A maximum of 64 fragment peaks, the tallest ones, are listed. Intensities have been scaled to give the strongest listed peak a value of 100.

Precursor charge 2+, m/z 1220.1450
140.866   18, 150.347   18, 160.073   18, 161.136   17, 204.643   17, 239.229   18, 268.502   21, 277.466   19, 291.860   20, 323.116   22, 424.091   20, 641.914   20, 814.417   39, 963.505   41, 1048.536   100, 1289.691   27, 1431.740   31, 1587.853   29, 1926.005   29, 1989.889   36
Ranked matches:
* ALAEEPLGAGVAAGALPHPDAWLGR (0.90)
Modifications: none
Monoisotopic mass: 2438.2706 Da
Share of listed intensity explained: 53%
Bonds covered: 6 of 24
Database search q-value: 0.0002
Species: Trichoplusia ni
Neutral mass: 2438.275 Da
Peaks accounted for: 814.417 y7, 963.505 y20^2, 1048.536 y9, 1289.691 y12, 1431.740 y14, 1587.853 y16, 1926.005 y20

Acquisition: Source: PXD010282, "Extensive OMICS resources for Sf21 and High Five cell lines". The study covers Spodoptera frugiperda and Trichoplusia ni. The proteins were cleaved with trypsin. Where isotope peaks gave a fragment's charge, it was converted to its singly charged m/z.